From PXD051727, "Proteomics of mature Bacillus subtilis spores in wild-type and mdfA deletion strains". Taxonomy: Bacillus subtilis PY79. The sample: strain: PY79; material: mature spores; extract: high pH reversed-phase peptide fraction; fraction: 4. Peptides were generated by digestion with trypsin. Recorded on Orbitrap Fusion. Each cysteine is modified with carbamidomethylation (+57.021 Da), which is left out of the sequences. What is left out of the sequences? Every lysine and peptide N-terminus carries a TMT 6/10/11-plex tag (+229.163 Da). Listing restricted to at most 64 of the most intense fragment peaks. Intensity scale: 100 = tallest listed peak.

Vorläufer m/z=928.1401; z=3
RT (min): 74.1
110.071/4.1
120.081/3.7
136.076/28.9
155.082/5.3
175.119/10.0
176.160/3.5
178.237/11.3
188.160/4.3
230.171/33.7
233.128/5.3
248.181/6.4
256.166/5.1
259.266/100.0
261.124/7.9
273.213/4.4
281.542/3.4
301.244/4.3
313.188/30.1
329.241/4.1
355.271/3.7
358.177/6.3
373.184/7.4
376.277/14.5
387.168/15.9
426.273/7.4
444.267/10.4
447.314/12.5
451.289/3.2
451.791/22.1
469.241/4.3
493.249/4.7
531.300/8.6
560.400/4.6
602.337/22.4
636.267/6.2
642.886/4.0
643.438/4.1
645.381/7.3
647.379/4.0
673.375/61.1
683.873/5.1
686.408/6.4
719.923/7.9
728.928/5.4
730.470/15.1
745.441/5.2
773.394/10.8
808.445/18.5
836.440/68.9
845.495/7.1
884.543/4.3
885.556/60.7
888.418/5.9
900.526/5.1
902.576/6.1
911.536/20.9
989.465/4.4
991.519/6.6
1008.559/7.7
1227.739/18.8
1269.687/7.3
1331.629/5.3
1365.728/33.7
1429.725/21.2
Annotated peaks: 376.277 y1+ +K, 447.314 y2+ +A, 560.400 y3+ +I, 1429.725 y10+, 329.241 b1+ +V, 444.267 b2+ +D, 531.300 b3+ +S, 602.337 b4+ +A, 673.375 b5+ +A, 836.440 b6+ +Y, 643.438 y4-CH4SO+, 730.470 y5-CH4SO+, 845.495 y6-CH4SO+, 1008.559 y7-CH4SO+, 1365.728 y10-CH4SO+, 301.244 a1+, 645.381 a5+, 808.445 a6+, 358.177 int. PPY, 636.267 int. PPYYD, 136.076 immonium Y, 230.171 tag ion
Top hit: VDSAAYPGYSIPPYYDSM(ox)IAK
Confidence: very strong
Formula: C123[13C]8H194N24[15N]2O38S; Precursor error: +0.3 ppm; Source protein: Biotin carboxylase 1 (accC1, P49787); Protein's organism: Bacillus subtilis